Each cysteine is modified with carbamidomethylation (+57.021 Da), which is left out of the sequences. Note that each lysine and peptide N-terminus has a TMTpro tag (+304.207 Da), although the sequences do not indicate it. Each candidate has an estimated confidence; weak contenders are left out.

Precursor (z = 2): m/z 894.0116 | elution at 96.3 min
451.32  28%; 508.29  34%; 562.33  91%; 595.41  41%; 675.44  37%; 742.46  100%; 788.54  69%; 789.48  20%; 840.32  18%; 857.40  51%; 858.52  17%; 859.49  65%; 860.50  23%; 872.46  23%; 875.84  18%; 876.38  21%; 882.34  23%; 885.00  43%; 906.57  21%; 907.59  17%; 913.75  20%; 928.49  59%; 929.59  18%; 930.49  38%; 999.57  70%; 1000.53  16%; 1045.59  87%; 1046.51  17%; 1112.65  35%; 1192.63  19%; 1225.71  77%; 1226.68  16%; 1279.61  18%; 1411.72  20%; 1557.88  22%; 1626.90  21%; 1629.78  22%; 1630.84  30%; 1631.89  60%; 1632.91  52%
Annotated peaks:
  451.32 y(1)
  508.29 y(2)
  595.41 y(3)
  742.46 y(4)
  857.40 y(5)
  928.49 y(6)
  999.57 y(7)
  1112.65 y(8)
  1225.71 y(9)
  1411.72 y(11)
  562.33 b(3)
  675.44 b(4)
  788.54 b(5)
  859.49 b(6)
  930.49 b(7)
  1045.59 b(8)
  1192.63 b(9)
  1279.61 b(10)
  885.00 p-H2O²⁺
  789.48 b(5) iso1
  858.52 y(5) iso1
  860.50 b(6) iso1
  929.59 y(6) iso1
  1000.53 y(7) iso1
  1046.51 b(8) iso1
  1226.68 y(9) iso1
Match: AADLLAADFSGK
Assignment confidence: firm, 99%
Mods: only the fixed ones; Monoisotopic mass: 1786.0122 Da; Bonds covered: 10 of 11; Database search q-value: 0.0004; From protein: Multiple C2 and transmembrane domain-containing protein 2 (MCTP2, Q6DN12); Location: 518-529; Organism: Homo sapiens; Residues the ladder does not order: A2-D3

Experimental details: Source species: Homo sapiens. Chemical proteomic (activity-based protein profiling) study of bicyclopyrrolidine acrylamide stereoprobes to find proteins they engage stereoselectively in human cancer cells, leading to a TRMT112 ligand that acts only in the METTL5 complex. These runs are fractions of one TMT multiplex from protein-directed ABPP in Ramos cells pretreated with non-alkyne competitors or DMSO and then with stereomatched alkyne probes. Ramos cells treated with competitors (50 µM, 3 h) then alkyne probes (10 µM, 1 h); lysate click-conjugated to biotin-azide, streptavidin-enriched, on-bead trypsin digest, TMT labelled, fractionated; C18 nanoLC, Orbitrap MS3-based TMT quantification. Experimental condition: strain: Ramos; material: cells; extract: streptavidin enrichment of probe-labelled proteins (protein-directed ABPP); method: TMT multiplex, MS3, Orbitrap; multiplexed conditions: DMSO or competitors FWG-1A, FWG-1B, FWG-2A, FWG-2B (50 µM, 3 h) followed by alkyne probes FWG-3A, FWG-3B, FWG-4A, FWG-4B (10 µM, 1 h); fraction: 07. Cleaved with trypsin. The spectra were recorded with CID fragmentation. The fragment scans are low resolution (about ±0.5 m/z).